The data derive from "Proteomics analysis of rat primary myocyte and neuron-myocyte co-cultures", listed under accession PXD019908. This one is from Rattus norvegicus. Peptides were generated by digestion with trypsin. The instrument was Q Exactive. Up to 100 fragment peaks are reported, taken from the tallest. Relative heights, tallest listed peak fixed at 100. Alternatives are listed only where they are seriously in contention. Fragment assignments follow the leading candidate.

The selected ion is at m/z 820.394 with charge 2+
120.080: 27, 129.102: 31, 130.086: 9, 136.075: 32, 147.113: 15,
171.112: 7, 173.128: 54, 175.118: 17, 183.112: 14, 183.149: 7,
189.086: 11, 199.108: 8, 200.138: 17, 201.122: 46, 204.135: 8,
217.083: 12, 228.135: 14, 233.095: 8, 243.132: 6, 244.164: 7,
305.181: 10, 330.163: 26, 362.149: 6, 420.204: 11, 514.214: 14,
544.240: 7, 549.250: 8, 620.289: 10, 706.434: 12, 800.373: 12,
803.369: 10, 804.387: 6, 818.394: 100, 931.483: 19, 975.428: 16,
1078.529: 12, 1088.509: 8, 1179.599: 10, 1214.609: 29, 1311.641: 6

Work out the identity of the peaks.
y1 = 147.113, y2 = 204.135, y3 = 305.181, y4 = 420.204, y5 = 549.250, y6 = 620.289, y8 = 818.394, y9 = 931.483, y10 = 1078.529, y11 = 1179.599, b2 = 201.122, b3 = 330.163, y1-H2O = 129.102, y1-NH3 = 130.086, y8-H2O = 800.373, b2-H2O = 183.112, b5-H2O = 544.240, b7-H2O = 804.387, a2 = 173.128, internal PT-CO = 171.112, internal DT-CO = 189.086, internal PT = 199.108, internal DT = 217.083, internal MT = 233.095, internal LE = 243.132, internal PTAED = 514.214, Imm-F = 120.080

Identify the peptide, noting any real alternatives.
SLEMTFIPTAEDTGK, confident, 99%

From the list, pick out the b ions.
b2 and b3.

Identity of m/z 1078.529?
That peak, m/z 1078.529, is y10: the last 10 residues (FIPTAEDTGK), charge 1+.

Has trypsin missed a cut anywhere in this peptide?
The peptide contains none.